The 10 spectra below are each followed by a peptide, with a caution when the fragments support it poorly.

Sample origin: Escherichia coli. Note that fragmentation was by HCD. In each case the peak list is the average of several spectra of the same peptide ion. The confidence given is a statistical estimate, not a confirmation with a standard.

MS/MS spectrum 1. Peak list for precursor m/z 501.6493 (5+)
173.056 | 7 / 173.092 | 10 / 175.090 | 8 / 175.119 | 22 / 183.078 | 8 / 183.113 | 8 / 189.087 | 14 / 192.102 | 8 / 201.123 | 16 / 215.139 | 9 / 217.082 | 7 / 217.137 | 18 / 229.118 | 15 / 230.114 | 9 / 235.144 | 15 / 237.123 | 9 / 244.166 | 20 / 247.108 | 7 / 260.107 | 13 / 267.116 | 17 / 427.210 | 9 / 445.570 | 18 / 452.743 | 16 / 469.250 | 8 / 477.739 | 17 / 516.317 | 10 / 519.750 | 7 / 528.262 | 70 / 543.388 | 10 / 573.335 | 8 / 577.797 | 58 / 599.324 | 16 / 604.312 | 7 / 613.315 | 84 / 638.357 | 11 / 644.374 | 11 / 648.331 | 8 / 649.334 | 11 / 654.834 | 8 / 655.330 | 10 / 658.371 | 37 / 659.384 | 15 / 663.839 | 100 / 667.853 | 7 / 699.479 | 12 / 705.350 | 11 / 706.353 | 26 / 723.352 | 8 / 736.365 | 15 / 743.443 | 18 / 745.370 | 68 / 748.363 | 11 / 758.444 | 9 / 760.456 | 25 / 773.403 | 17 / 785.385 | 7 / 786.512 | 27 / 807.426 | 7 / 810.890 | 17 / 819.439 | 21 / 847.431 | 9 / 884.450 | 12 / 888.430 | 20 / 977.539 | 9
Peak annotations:
m/z 663.839: y11(2+)
m/z 613.315: y10(2+)
m/z 528.262: y8(2+)
m/z 745.370: y12(2+)
m/z 577.797: y9(2+)
m/z 175.119: y1
m/z 810.890: y13(2+)
m/z 477.739: y7(2+)
m/z 201.123: int. VT
m/z 235.144: a2
m/z 736.365: y12-H2O(2+)
m/z 884.450: b8
m/z 655.330: y11-NH3(2+)
m/z 173.092: int. TA
m/z 427.210: y6(2+)
m/z 183.113: int. VT-H2O
m/z 654.834: y11-H2O(2+)
m/z 519.750: y8-NH3(2+)
m/z 604.312: y10-H2O(2+)
Call: VYKSSFTAMYTAVTTHRQPC(cam)R
Match confidence: 99%
Residues whose order the peaks leave open: V1-A8, H16-C20

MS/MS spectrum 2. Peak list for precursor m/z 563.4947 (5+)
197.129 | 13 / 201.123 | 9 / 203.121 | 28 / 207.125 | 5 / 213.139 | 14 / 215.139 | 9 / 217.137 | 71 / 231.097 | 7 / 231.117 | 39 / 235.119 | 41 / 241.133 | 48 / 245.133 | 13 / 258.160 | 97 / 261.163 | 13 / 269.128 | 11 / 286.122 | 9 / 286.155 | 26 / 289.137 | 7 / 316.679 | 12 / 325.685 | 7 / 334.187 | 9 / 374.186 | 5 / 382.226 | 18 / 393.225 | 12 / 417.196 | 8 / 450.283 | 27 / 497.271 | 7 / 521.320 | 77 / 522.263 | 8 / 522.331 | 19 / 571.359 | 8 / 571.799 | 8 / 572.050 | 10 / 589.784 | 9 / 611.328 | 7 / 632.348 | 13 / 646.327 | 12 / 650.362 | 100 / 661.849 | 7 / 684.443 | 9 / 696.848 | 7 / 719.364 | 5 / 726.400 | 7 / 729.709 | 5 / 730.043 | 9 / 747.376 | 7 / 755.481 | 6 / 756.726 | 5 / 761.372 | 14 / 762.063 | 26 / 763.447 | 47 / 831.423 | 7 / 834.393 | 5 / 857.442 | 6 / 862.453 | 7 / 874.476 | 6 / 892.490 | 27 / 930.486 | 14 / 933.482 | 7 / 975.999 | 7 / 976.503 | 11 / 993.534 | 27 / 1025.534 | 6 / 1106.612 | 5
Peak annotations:
m/z 650.362: y5
m/z 258.160: a2
m/z 521.320: y4
m/z 217.137: int. MI-CO
m/z 763.447: y6
m/z 235.119: int. PH
m/z 231.117: int. VM
m/z 203.121: int. VM-CO
m/z 892.490: y7
m/z 450.283: y3
m/z 993.534: y8
m/z 762.063: y19(3+)
m/z 286.155: b2
m/z 522.331: y4 iso1
m/z 382.226: y6(2+)
m/z 632.348: y5-H2O
m/z 245.133: int. MI
m/z 261.163: y4(2+)
m/z 197.129: int. IT-H2O
m/z 316.679: y5-H2O(2+)
m/z 976.503: y8-NH3
m/z 201.123: int. VT
m/z 730.043: y18(3+) iso1
m/z 215.139: int. IT
m/z 334.187: int. PHV
m/z 417.196: b3
m/z 325.685: y5(2+)
m/z 497.271: y8(2+)
m/z 231.097: int. TE
m/z 661.849: y11(2+)
m/z 611.328: y10(2+)
m/z 975.999: y16(2+)
m/z 1025.534: y17(2+)
m/z 874.476: y7-H2O
m/z 729.709: y18(3+)
m/z 719.364: int. PHVTHF
m/z 207.125: int. PH-CO
m/z 1106.612: y9
Call: WVMIPHVTHFDKTDITELEAFRK
Match confidence: 99%
Residues whose order the peaks leave open: W1-V2, T8-K12, F21-K23

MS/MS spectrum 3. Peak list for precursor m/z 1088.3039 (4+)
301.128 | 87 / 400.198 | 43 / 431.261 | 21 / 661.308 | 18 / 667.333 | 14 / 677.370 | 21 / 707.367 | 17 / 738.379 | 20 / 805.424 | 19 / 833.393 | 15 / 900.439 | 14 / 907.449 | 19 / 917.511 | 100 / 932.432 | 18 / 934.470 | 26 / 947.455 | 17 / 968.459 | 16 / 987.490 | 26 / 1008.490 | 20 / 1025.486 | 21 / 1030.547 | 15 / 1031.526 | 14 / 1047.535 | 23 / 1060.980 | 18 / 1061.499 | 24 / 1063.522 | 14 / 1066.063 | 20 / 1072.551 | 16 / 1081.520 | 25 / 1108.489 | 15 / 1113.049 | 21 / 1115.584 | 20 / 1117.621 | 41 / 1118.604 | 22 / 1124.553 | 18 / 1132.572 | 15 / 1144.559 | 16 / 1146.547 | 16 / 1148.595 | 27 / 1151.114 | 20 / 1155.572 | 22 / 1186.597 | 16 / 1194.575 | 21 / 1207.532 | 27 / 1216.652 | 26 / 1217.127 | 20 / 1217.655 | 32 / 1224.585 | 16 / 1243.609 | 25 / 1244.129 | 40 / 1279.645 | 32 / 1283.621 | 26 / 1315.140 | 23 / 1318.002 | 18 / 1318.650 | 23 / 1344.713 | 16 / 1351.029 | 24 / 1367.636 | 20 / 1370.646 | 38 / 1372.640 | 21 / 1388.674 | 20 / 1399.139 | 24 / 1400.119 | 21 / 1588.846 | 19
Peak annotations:
m/z 917.511: y8
m/z 301.128: b2
m/z 400.198: b3
m/z 1117.621: y10
m/z 1244.129: y23(2+)
m/z 1279.645: y24(2+)
m/z 1217.655: y11 iso1
m/z 1207.532: b11
m/z 1216.652: y11
m/z 1061.499: b19(2+) iso1
m/z 1047.535: y39(4+)
m/z 1025.486: b18(2+)
m/z 1372.640: b26-H2O(2+)
m/z 431.261: y4
m/z 1066.063: y20(2+)
m/z 1151.114: y22(2+)
m/z 1115.584: y21(2+)
m/z 1588.846: y14
m/z 932.432: b17(2+)
m/z 661.308: b5
m/z 1060.980: b19(2+)
m/z 707.367: y6
m/z 1030.547: y19(2+)
Call: YHVNFM(ox)GGDLGKDLTQAWAVAMALGVEDKVTVPLFEGVQK
Match confidence: 90%
Residues whose order the peaks leave open: N4-F5, M6-G11, K12-Q16, M22-V26, E27-K29, T31-V32, P33-L34, F35-E36, G37-K40

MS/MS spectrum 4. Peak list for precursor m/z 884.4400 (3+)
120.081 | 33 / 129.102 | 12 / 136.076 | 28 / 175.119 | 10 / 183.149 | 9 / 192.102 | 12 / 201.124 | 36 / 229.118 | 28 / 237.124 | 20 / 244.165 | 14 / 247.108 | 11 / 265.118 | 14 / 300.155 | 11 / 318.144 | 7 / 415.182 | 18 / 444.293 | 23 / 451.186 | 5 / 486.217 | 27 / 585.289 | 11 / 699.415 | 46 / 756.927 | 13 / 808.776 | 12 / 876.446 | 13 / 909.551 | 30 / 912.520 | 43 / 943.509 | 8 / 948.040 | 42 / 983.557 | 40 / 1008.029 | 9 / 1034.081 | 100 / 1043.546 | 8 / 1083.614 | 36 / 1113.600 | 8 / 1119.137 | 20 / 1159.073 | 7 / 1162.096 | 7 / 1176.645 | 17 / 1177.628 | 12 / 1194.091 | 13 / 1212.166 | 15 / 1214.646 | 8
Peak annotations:
m/z 699.415: y6
m/z 909.551: y8
m/z 136.076: imm Y
m/z 237.124: a2
m/z 265.118: b2
m/z 756.927: y14(2+)
m/z 1194.091: y22(2+)
m/z 247.108: b2-H2O
m/z 175.119: y1
m/z 1008.029: y18(2+)
m/z 943.509: y17(2+)
m/z 1113.600: y10
m/z 1214.646: y11
m/z 1043.546: y19(2+)
m/z 1162.096: y22-CH4SO(2+)
m/z 318.144: b3-H2O
m/z 451.186: b4
Call: YTADDAEEMIGKLTGM(ox)PIPLNSLR
Match confidence: 90%
Residues whose order the peaks leave open: Y1-T2, A3-D4, E8-I10, G11-L13, G15-M16, P17-I18, P19-L23

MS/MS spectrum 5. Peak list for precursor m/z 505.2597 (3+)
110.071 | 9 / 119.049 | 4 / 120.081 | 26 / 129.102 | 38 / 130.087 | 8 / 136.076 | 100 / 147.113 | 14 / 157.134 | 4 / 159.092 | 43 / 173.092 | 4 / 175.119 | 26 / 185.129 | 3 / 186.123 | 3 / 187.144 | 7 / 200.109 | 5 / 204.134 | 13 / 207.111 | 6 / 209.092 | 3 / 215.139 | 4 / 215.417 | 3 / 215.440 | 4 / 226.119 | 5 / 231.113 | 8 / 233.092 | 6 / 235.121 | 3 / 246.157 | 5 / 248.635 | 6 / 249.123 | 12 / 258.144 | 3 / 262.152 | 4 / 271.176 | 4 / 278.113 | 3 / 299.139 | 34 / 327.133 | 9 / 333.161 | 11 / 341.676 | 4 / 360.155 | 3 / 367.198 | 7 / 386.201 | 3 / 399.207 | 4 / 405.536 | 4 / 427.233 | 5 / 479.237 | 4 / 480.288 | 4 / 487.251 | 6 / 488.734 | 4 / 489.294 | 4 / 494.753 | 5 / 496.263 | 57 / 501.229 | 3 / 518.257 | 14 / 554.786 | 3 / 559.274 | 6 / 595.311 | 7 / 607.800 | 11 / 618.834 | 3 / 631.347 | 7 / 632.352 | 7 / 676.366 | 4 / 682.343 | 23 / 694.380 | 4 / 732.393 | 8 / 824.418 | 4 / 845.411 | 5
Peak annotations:
m/z 136.076: imm Y
m/z 129.102: y1-H2O
m/z 147.113: y1
m/z 204.134: y2
m/z 130.087: y1-NH3
m/z 367.198: y3
m/z 595.311: y5
m/z 694.380: y6
m/z 480.288: y4
m/z 676.366: y6-H2O
m/z 278.113: b2
m/z 186.123: y2-H2O
m/z 618.834: y11(2+)
m/z 554.786: y10(2+)
Call: YNKDGNKVDLYGK
Match confidence: 99%
Residues whose order the peaks leave open: Y1-N2, D4-K7

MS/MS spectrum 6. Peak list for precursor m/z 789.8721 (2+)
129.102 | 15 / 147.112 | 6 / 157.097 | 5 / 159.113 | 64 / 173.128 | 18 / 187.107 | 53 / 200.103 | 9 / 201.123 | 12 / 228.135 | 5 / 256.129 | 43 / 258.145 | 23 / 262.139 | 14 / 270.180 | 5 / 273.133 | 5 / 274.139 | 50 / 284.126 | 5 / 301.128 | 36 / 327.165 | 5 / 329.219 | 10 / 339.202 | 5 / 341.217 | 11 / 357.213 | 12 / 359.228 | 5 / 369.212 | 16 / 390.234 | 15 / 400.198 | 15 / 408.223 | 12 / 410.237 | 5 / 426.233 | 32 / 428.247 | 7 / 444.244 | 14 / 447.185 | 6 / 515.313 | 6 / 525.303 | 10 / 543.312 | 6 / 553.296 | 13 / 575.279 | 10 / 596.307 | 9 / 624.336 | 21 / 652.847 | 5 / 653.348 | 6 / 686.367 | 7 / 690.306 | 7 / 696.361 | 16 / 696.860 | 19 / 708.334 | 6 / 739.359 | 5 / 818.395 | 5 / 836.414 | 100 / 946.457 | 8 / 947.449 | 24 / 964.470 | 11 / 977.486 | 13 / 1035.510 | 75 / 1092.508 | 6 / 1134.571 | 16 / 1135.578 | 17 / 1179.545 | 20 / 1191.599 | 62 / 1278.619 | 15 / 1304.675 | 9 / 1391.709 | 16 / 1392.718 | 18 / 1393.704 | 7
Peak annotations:
m/z 301.128: b2
m/z 1179.545: y10
m/z 1278.619: y11
m/z 400.198: b3
m/z 977.486: y8
m/z 686.367: y6
m/z 447.185: b7(2+)
m/z 1092.508: y9
m/z 708.334: y12(2+)
m/z 273.133: a2
Call: YHVSN(deam)YQPSPMVR
Match confidence: 90%
Residues whose order the peaks leave open: Y6-Q7, P8-R13

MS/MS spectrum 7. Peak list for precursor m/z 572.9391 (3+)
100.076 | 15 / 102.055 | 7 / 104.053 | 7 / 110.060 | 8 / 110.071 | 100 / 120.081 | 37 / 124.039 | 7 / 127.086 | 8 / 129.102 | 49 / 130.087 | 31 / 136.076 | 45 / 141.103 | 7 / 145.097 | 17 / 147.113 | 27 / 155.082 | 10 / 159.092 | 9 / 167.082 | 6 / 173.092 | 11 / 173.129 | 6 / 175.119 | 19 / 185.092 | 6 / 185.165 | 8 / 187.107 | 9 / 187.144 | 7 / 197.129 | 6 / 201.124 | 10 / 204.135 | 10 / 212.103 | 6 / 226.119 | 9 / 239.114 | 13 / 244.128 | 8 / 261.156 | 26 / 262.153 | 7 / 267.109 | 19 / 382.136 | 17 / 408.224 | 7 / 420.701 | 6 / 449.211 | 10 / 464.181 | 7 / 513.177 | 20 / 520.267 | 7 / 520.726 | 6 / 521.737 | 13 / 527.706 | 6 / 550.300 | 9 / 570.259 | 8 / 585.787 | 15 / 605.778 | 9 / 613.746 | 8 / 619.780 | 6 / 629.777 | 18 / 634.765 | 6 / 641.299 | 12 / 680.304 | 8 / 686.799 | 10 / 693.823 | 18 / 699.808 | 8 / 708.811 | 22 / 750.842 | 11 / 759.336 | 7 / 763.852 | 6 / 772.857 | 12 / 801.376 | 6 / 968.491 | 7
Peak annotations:
m/z 120.081: imm F
m/z 693.823: y14(2+)
m/z 145.097: a2
m/z 585.787: y12(2+)
m/z 641.299: y13-H2O(2+)
m/z 772.857: y16(2+)
m/z 173.092: b2
m/z 155.082: b2-H2O
m/z 968.491: y10
m/z 102.055: imm E
m/z 520.267: y11(2+)
m/z 104.053: imm M
m/z 212.103: b3-H2O
m/z 763.852: y16-H2O(2+)
Call: ATGTSEMAPALVAAFGGK, carrying a potassium ion in place of a proton (+37.956 Da) at an undetermined site
Match confidence: 90%

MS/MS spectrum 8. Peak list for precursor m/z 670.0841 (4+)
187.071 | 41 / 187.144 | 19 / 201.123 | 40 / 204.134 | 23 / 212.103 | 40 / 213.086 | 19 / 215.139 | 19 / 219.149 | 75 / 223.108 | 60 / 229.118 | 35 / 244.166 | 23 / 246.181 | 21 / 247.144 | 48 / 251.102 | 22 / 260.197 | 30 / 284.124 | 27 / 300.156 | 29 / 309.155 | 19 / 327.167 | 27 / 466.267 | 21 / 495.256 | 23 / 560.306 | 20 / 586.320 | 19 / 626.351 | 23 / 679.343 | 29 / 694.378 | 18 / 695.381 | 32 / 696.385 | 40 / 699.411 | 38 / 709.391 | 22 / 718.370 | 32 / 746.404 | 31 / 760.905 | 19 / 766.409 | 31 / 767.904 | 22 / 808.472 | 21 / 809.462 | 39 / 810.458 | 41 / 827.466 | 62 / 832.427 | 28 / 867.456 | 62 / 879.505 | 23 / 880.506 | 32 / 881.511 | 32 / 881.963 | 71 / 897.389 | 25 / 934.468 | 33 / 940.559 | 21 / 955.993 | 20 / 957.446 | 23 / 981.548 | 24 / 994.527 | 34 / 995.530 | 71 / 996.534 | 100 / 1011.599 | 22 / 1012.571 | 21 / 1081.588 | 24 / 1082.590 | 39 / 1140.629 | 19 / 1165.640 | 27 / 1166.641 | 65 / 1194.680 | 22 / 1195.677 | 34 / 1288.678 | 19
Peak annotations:
m/z 827.466: y6
m/z 223.108: a2
m/z 699.411: y5
m/z 260.197: y2
m/z 251.102: b2
m/z 1140.629: y9
m/z 187.144: y3(2+)
Call: YSDGSAN(deam)NLTHKTFEAIQYYLLK
Match confidence: 50%
Also possible: YSDGSANN(deam)LTHKTFEAIQYYLLK - 40%
Positional isomers that this scan does not fully resolve.

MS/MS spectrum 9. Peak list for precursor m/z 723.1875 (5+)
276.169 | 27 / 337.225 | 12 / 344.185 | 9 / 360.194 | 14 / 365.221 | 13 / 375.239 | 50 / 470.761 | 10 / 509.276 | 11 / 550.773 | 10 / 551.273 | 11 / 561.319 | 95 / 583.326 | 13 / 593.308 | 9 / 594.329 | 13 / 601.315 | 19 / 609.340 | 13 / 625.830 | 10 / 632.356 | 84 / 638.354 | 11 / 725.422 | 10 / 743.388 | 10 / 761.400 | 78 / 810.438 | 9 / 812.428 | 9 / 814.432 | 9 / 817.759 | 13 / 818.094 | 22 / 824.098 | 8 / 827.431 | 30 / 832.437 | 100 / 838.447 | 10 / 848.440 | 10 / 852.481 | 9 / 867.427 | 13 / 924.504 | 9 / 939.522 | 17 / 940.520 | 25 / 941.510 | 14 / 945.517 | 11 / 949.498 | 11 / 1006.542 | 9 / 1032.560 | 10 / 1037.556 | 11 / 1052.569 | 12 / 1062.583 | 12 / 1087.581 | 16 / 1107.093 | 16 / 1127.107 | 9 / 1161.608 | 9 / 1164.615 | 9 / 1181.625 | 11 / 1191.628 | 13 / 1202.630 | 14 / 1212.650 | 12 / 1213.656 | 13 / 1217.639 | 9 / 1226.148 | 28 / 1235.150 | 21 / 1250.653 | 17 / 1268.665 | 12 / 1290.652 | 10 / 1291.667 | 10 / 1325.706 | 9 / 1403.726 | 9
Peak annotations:
m/z 832.437: y7
m/z 561.319: y4
m/z 632.356: y5
m/z 761.400: y6
m/z 375.239: y3
m/z 827.431: y14(2+)
m/z 1226.148: b21(2+)
m/z 276.169: y2
m/z 1107.093: y19(2+)
m/z 1062.583: y27(3+)
m/z 945.517: y8
m/z 1291.667: y11 iso1
m/z 743.388: y6-H2O
m/z 1032.560: y9
m/z 1290.652: y11
m/z 1217.639: b21-NH3(2+)
m/z 1161.608: y10
m/z 814.432: y7-H2O
m/z 1403.726: y12
m/z 1325.706: b23-NH3(2+)
Call: VVPMKGWLNIFNPTFTLHLLEESIAEAWVTR
Match confidence: 90%
Residues whose order the peaks leave open: V1-M4, K5-N12, P13-L17, H18-L19, T30-R31

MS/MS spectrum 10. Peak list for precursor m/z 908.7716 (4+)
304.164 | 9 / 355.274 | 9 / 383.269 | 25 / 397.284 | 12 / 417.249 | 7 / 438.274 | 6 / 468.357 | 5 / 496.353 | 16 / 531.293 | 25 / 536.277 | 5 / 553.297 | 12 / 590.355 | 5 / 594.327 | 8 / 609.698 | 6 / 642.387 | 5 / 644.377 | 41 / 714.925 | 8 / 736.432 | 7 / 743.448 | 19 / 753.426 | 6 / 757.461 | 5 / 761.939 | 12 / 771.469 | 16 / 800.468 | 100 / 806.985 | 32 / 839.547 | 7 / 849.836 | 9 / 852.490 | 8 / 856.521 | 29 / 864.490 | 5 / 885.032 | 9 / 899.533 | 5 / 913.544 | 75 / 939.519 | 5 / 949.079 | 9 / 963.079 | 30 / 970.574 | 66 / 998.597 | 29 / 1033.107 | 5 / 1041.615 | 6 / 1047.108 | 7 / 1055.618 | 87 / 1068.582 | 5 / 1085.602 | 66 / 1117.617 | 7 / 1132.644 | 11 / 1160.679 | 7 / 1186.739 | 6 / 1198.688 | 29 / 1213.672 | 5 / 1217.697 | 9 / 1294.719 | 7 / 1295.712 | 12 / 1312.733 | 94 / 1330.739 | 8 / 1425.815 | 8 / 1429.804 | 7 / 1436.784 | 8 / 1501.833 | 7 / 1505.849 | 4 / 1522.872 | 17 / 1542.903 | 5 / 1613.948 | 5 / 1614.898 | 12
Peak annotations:
m/z 800.468: y7
m/z 1312.733: y12
m/z 1055.618: b22(2+)
m/z 913.544: y8
m/z 970.574: y9
m/z 1085.602: y10
m/z 644.377: y5
m/z 806.985: b16(2+)
m/z 963.079: b20(2+)
m/z 1198.688: y11
m/z 856.521: b17(2+)
m/z 998.597: b21(2+)
m/z 383.269: b4
m/z 531.293: y4
m/z 743.448: y6
m/z 1522.872: y14
m/z 496.353: b5
m/z 771.469: b15(2+)
m/z 1295.712: y12-NH3
m/z 761.939: y14(2+)
m/z 397.284: int. VALL
m/z 553.297: int. PINLD
m/z 355.274: a4
m/z 885.032: b18(2+)
m/z 304.164: y2
m/z 849.836: b26(3+)
m/z 1425.815: y13
m/z 714.925: b14(2+)
m/z 1047.108: b22-NH3(2+)
m/z 417.249: y3
m/z 839.547: b9
m/z 1160.679: b24(2+)
m/z 1294.719: y12-H2O
m/z 736.432: b23(3+)
m/z 1186.739: b12
m/z 753.426: y14-NH3(2+)
m/z 438.274: int. PINL
m/z 642.387: b20(3+)
m/z 1542.903: b32-NH3(2+)
m/z 468.357: a5
m/z 590.355: b18(3+)
m/z 1068.582: y10-NH3
m/z 1505.849: y14-NH3
Call: VVALLGGKTPHIQNLAVGGVANPINLDGLGVLNLER
Match confidence: 99%
Residues whose order the peaks leave open: V1-L4, G6-T9, P10-I12, Q13-N14, G19-V20, E35-R36